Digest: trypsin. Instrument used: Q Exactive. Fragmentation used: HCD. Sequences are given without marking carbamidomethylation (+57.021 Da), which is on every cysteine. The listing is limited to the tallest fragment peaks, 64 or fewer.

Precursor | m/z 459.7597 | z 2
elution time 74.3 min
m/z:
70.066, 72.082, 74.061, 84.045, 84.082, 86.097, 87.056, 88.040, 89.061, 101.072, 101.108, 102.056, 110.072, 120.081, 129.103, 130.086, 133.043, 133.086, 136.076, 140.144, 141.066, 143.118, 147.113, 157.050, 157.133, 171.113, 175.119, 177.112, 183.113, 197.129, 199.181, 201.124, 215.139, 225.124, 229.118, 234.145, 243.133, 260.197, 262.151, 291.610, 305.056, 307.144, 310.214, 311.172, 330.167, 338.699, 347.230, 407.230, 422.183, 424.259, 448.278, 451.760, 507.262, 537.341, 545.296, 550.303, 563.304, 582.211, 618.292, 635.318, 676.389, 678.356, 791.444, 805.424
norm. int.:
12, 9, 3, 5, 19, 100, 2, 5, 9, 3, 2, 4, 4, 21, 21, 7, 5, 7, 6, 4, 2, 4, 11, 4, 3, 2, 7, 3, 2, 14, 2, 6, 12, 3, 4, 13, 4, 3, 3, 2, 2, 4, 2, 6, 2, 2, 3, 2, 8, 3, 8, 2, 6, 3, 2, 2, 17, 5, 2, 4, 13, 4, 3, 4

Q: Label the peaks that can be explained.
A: y1+ 147.113 | y2+ 234.145 | y3+ 347.230 | y4+ 448.278 | y5+ 563.304 | y6+ 676.389 | y6++ 338.699 | b2+ 243.133 | y1-H2O+ 129.103 | y1-NH3+ 130.086 | y5-H2O+ 545.296 | b2-H2O+ 225.124 | a1+ 102.056 | a2+ 215.139 | int IS-H2O 183.113 | int IS 201.124 | int LD 229.118 | int LDT 330.167 | immonium T 74.061 | immonium E-H2O 84.045 | immonium K-NH3 84.082 | immonium L/I 86.097 | immonium D 88.040 | immonium K 101.108

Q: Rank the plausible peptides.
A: ELLDTISK (confidence 99%)

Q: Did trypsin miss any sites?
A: Missed cleavages: none.

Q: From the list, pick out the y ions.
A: y1, y2, y3, y4, y5 and y6.

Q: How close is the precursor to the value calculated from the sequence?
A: A theoretical m/z of 459.7608 puts the error at -2.3 ppm.